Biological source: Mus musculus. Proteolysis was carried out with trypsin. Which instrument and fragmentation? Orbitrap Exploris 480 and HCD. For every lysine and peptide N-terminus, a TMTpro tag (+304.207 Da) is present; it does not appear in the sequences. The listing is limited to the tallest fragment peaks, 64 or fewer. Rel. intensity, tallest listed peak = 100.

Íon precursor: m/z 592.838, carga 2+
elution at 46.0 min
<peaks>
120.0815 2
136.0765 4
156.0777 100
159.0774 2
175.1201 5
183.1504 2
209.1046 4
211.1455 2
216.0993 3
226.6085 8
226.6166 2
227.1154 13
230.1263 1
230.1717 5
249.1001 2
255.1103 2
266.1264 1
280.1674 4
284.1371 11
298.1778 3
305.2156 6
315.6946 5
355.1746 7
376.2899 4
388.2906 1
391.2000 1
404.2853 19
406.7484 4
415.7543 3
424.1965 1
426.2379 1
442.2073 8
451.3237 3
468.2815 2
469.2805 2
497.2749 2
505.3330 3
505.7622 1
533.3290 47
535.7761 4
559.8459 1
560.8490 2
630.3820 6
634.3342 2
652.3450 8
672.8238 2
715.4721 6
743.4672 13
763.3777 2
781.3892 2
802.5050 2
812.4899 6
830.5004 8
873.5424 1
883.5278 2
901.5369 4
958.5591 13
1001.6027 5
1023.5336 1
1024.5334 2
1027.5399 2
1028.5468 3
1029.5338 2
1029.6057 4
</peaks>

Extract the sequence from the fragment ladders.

Neutral mass 1183.661 Da (precursor m/z 592.838, 2+).

From the C-terminus, the y series, with water plus one proton (19.018) as its origin:
y1 156.0777: +137.0599 = H
y2 227.1154: +71.0377 = A
y3 284.1371: +57.0217 = G
y4 355.1746: +71.0375 = A
y5 442.2073: +87.0327 = S
y7 652.3450: +210.1377 = perhaps L/I + P (order unknown)
y8 781.3892: +129.0442 = E
Step from the last y ion to MH+: 403.28 = V with the terminal +304.21

Reading the b ions from the N-terminus, with a proton (1.007) as the start:
b1 404.2853: +403.2780 = V with the terminal +304.21
b2 533.3290: +129.0437 = E
b3 630.3820: +97.0530 = P
b4 743.4672: +113.0852 = L/I
b5 830.5004: +87.0332 = S
b6 901.5369: +71.0365 = A
b7 958.5591: +57.0222 = G
b8 1029.6057: +71.0466 = A
End of the b ladder to MH+ - H2O: 137.05 = H

Matched peptide: VEPLSAGAH. Calculated mass: 1183.652 Da. The ladders do not distinguish L from I.

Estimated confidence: 99%
Explained peaks: 156.0777 is y1, 159.0774 is internal SA, 183.1504 is internal PL-CO, 209.1046 is y2-H2O, 211.1455 is internal PL, 216.0993 is internal SAG, 227.1154 is y2, 266.1264 is y3-H2O, 280.1674 is internal PLS-H2O, 284.1371 is y3, 298.1778 is internal PLS, 305.2156 is intact tag, 355.1746 is y4, 376.2899 is a1, 391.2000 is y8²⁺, 404.2853 is b1, 424.1965 is y5-H2O, 426.2379 is internal PLSAG, 442.2073 is y5, 497.2749 is internal PLSAGA, 505.3330 is a2, 533.3290 is b2, 630.3820 is b3, 634.3342 is y7-H2O, 652.3450 is y7, 715.4721 is a4, 743.4672 is b4, 763.3777 is y8-H2O, 781.3892 is y8, 802.5050 is a5, 812.4899 is b5-H2O, 830.5004 is b5, 873.5424 is a6, 883.5278 is b6-H2O, 901.5369 is b6, 958.5591 is b7, 1001.6027 is a8, 1029.6057 is b8